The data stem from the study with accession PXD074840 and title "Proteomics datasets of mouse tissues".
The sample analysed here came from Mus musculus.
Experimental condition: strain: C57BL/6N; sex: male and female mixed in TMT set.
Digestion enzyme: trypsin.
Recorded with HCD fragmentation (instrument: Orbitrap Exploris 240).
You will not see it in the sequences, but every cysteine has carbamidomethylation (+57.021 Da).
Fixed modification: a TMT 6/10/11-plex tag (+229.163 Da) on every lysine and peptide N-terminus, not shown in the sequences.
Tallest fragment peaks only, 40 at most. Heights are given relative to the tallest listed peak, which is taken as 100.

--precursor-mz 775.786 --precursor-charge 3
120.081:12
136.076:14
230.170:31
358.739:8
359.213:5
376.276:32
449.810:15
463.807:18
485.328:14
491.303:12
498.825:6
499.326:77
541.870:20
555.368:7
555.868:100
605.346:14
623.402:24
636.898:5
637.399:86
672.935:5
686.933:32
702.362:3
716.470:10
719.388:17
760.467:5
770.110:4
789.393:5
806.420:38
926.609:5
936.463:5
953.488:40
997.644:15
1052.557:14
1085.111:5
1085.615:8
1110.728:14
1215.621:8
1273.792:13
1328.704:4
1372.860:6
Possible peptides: {"EKPLALYVFSNNDK": 0.99}
Theoretical neutral mass: 2324.3349 Da
Intensity explained: 86%
Bonds covered: 12 of 13
What each peak is: {"imm F": 120.081, "imm Y": 136.076, "intact tag": 230.170, "b2^2": 358.739, "b1": 359.213, "y1": 376.276, "b4^2": 463.807, "y2": 491.303, "b5^2": 499.326, "b6^2": 555.868, "y3": 605.346, "b7^2": 637.399, "b8^2": 686.933, "y4-17": 702.362, "b2": 716.470, "y4": 719.388, "b9^2": 760.467, "p-17^3": 770.110, "y5-17": 789.393, "y5": 806.420, "b4": 926.609, "y6-17": 936.463, "y6": 953.488, "b5": 997.644, "y7": 1052.557, "b6": 1110.728, "y8": 1215.621, "b7": 1273.792, "y9": 1328.704, "b8": 1372.860}